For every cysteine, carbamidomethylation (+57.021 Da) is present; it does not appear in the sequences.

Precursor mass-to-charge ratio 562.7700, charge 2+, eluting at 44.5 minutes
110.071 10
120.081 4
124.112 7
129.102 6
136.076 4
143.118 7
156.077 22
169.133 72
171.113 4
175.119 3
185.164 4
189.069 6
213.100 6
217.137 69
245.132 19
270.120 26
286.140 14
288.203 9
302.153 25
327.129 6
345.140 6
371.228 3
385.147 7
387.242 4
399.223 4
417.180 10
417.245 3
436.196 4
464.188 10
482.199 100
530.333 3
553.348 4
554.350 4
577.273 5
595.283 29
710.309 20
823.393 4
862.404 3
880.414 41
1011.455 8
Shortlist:
* IMGLDLPDGGH | very likely
PTMs: none; Monoisotopic mass: 1123.5332 Da; Share of listed intensity explained: 77%; Backbone bonds with an ion: 10 of 10; Neutral mass: 1123.525 Da; Residues the ladder does not order: none
Peak assignments: y1 156.077 | y2 213.100 | y3 270.120 | y4 385.147 | y5 482.199 | y6 595.283 | y7 710.309 | y8 823.393 | y9 880.414 | y10 1011.455 | b2 245.132 | b3 302.153 | y5-H2O 464.188 | y6-H2O 577.273 | y9-H2O 862.404 | a2 217.137 | internal GL-CO 143.118 | internal GL 171.113 | internal MG 189.069 | internal GLD 286.140 | internal PDGG 327.129 | internal GLDL 399.223 | internal MGLD 417.180 | imm H 110.071

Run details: The origin of the sample is Homo sapiens. Which fragmentation method? HCD.